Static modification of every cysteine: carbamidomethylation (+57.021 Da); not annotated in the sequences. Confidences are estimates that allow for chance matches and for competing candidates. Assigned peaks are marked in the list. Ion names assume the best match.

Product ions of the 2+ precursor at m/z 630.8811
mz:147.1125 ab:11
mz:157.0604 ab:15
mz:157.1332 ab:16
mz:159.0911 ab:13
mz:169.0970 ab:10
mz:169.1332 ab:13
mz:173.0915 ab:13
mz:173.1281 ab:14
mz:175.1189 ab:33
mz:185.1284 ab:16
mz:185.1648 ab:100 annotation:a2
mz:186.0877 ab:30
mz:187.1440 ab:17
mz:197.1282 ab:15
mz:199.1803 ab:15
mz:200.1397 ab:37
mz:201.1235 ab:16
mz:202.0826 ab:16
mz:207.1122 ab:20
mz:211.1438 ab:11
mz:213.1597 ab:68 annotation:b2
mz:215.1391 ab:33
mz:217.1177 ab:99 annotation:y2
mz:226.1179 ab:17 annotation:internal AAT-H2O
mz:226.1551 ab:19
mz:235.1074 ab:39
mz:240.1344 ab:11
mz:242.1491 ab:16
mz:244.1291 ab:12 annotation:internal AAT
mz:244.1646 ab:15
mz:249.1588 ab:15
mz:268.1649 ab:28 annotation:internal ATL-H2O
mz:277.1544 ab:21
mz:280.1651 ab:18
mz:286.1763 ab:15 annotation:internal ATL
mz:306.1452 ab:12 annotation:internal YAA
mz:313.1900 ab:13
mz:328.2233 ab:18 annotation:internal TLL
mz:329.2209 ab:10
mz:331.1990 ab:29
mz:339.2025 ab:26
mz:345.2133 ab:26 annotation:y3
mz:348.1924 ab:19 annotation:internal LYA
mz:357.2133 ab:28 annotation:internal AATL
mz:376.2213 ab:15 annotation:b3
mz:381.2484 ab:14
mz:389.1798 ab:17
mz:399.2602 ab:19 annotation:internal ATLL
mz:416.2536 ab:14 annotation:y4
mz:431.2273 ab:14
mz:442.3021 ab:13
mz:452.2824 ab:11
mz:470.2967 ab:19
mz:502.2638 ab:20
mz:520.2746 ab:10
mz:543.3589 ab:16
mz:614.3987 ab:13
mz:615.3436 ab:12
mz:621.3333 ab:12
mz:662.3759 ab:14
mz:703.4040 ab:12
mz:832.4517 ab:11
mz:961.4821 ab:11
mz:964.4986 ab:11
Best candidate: VLYAATLLAKPT (prob. 50%)
Precursor neutral mass: 1259.748 Da

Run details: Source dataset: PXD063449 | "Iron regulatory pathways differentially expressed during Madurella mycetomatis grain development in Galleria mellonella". The sample was taken from Madurella mycetomatis. Experimental condition: strain: MM55; material: mycelia; treatment: iron limitation; time: 7 days; medium: iron-deplete yeast nitrogen base with glucose and glutamine, pH 6.5; extract: SDS lysate, FASP tryptic digest. Enzymatic digestion was performed using trypsin. MS2 spectra: HCD, acquired on Q Exactive.